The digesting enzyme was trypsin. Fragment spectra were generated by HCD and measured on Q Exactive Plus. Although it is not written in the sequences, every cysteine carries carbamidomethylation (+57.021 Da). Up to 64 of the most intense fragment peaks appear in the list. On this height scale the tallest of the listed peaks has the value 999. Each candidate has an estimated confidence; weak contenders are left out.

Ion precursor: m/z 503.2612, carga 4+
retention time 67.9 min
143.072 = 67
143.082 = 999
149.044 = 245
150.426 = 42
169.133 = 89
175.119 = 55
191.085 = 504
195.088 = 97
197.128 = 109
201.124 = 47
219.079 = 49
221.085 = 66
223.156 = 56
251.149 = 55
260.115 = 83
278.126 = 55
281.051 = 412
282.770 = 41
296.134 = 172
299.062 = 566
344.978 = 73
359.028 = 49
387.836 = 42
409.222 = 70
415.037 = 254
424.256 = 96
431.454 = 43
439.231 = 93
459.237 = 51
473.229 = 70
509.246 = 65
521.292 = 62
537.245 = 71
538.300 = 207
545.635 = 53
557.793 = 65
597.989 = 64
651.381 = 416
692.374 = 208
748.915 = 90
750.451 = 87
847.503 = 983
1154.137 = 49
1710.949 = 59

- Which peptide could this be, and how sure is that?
  SMASHILNDGHPVLVYTR (firm)

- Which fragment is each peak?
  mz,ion
847.503,y7
191.085,a2
651.381,y5
692.374,y12 2+
538.300,y4
296.134,int(ASH)
197.128,int(PV)
195.088,int(GH)
424.256,y7 2+
439.231,y3
748.915,y13 2+
169.133,int(PV-CO)
750.451,y6
409.222,int(ASHI)
597.989,y16 3+
521.292,y9 2+
223.156,int(HI-CO)
175.119,y1
278.126,int(ASH-H2O)
251.149,int(HI)
219.079,b2

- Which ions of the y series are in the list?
  y1, y3, y4, y5, y6, y7, y9, y12, y13 and y16.

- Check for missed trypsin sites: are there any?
  None.

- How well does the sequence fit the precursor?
  The theoretical m/z is 503.2611, which gives an error of +0.2 ppm.